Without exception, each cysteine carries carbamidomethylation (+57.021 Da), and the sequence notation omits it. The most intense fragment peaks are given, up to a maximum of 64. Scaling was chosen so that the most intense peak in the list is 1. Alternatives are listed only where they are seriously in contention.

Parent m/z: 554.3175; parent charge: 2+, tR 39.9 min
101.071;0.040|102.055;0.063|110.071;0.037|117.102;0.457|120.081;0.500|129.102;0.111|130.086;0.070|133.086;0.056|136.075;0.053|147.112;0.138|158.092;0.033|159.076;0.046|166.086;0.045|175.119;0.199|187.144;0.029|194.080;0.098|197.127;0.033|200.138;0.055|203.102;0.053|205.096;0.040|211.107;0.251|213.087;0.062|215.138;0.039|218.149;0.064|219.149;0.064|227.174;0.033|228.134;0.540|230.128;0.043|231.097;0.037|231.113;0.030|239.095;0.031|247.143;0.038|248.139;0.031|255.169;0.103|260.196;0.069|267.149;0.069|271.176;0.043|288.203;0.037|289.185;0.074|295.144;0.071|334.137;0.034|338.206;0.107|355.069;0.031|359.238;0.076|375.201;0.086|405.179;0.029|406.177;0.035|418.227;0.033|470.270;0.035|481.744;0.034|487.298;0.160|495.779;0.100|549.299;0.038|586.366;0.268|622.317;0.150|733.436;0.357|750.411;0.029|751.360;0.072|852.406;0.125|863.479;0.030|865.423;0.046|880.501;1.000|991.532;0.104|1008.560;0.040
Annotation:
175.12	y1 +R
288.20	y2 +L
359.24	y3 +A
487.30	y4 +Q
586.37	y5 +V
733.44	y6 +F
880.50	y7 +F
1008.56	y8 +Q
228.13	b2 +VQ
375.20	b3 +F
158.09	y1-NH3
271.18	y2-NH3
470.27	y4-NH3
863.48	y7-NH3
991.53	y8-NH3
211.11	b2-NH3
200.14	a2
219.15	internal FV-CO
247.14	internal FV
267.15	internal FF-CO
295.14	internal FF
101.07	Imm-Q
120.08	Imm-F
Top candidate: VQFFVQALR (almost certain)
PTMs: none
Error: -2.9 ppm
Matched intensity: 59%
Cleavages seen: 8 of 8
From protein: DnaJ homolog subfamily C member 7 (DNAJC7, Q99615)
Protein positions: 230-238
Protein's organism: Homo sapiens

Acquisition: Origin (species): Homo sapiens. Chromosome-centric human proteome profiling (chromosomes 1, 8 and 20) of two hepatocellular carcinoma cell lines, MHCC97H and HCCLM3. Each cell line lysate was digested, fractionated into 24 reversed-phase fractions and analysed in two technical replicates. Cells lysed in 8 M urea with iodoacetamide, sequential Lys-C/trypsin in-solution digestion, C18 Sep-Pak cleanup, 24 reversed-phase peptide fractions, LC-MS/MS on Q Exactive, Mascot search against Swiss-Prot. Fragment ions were generated by HCD.